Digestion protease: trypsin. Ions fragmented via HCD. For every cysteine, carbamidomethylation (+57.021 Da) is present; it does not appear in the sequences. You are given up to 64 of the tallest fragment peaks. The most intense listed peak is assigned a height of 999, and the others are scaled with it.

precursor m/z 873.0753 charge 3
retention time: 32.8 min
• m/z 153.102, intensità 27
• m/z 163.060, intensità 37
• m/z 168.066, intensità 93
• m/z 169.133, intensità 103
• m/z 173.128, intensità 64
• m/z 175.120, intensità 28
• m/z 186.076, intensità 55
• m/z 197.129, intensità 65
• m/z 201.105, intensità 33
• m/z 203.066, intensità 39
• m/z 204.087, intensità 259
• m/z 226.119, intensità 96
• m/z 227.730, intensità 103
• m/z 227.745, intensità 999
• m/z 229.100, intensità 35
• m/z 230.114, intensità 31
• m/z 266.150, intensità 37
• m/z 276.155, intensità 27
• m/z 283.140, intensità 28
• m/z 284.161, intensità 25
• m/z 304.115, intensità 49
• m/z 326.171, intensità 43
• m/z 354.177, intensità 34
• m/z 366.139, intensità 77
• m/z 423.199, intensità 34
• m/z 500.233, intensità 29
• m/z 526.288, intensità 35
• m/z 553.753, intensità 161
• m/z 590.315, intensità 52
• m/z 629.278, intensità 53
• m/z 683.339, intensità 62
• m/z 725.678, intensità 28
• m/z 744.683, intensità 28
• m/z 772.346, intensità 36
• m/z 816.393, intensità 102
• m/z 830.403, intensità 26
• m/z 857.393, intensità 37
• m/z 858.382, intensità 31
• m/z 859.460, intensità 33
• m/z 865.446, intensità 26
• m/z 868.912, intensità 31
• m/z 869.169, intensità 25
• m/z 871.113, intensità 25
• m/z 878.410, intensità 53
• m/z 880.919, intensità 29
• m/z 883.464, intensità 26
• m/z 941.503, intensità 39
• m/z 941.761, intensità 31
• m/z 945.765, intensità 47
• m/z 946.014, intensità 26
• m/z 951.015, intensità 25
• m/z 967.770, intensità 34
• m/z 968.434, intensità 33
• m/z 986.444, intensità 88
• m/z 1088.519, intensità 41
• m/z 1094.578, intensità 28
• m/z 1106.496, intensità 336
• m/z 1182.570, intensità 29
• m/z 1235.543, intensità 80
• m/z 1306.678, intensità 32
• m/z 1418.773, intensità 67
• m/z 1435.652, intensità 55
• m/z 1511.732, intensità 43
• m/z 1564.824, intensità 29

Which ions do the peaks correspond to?
276.155 -> y2 | 590.315 -> y6 | 878.410 -> y8 | 1106.496 -> y10 | 553.753 -> y10++ | 1235.543 -> y11 | 1435.652 -> y13 | 816.393 -> y15++ | 203.066 -> b2 | 304.115 -> b3 | 500.233 -> b5 | 629.278 -> b6 | 858.382 -> b8 | 986.444 -> b9 | 1182.570 -> b11 | 1511.732 -> b14 | 968.434 -> b9-H2O | 266.150 -> internal PVS-H2O | 284.161 -> internal PVS | 326.171 -> internal PVE | 354.177 -> internal QQP | 526.288 -> internal PVSIE | 683.339 -> internal PVETQQ

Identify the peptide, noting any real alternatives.
SDTPVETQQPVSIEPMCQGSGLEK - confident

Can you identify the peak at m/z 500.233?
The identity of the m/z 500.233 peak is b5: the first 5 residues (SDTPV), charge 1+.

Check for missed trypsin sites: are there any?
Count: 0.